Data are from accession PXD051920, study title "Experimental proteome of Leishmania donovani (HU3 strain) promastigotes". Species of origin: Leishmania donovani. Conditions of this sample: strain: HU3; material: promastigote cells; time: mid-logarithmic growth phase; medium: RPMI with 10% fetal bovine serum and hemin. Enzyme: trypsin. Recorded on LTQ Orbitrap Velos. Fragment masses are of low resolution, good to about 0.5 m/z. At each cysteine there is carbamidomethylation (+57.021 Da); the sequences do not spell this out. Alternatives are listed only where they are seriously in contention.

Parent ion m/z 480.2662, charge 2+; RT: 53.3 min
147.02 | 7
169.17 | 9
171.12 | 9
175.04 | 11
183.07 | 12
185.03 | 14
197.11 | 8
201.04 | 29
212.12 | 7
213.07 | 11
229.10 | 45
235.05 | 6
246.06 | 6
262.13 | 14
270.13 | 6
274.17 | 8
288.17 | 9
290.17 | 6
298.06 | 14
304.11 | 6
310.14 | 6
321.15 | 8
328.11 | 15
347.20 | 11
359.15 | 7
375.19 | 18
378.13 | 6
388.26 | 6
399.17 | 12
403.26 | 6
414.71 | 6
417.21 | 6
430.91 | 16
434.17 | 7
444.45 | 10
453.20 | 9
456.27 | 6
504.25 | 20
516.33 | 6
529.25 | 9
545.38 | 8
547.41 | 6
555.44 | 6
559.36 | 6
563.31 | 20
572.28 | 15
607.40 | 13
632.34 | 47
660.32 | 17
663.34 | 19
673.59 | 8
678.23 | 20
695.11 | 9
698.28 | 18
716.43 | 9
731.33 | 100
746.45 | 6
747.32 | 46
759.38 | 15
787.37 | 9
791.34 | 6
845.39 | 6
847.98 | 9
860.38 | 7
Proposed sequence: VEVQELSR
Chance of being right: 0.99
PTMs: none | Elemental formula: C40H70N12O15 | Calculated monoisotopic mass: 958.5084 Da | Precursor mass error: +9.9 ppm | Matched intensity: 41% | Bonds covered: 7 of 7 | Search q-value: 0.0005 | Residues the ladder does not order: none
Marked peaks: y1 (175.04), y2 (262.13), y3 (375.19), y4 (504.25), y5 (632.34), y6 (731.33), y7 (860.38), y7 2+ (430.91), b2 (229.10), b3 (328.11), b4 (456.27), b6 (698.28), b3-H2O (310.14), a2 (201.04)